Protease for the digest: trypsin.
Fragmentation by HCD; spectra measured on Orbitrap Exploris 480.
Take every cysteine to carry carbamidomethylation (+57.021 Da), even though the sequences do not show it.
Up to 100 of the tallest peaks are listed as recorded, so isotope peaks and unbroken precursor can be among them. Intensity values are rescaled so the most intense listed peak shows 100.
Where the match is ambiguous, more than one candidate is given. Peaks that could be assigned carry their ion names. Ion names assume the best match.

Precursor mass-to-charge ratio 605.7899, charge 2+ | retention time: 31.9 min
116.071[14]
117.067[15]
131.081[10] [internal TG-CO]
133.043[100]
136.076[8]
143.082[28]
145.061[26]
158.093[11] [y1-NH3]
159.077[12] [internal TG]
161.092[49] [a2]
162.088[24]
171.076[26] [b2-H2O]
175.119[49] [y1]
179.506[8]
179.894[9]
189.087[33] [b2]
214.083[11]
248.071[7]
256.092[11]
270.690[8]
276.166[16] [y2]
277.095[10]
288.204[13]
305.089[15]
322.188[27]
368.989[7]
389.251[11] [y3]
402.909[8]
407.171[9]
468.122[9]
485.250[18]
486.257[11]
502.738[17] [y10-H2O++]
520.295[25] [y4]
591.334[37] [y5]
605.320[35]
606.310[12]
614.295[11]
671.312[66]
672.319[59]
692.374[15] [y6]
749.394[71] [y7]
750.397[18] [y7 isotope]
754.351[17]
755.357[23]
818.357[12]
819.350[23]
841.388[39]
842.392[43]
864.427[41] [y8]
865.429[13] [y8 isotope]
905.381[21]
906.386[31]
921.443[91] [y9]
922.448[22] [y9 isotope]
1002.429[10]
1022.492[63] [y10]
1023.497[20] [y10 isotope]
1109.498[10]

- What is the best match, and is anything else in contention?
  TSTGDGTAMITR
Reliability: firm, 99%

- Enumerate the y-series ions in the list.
  y1, y2, y3, y4, y5, y6, y7, y8, y9 and y10.

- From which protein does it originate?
  Succinate dehydrogenase [ubiquinone] flavoprotein subunit, mitochondrial (SDHA, P31040), residues 271 to 282.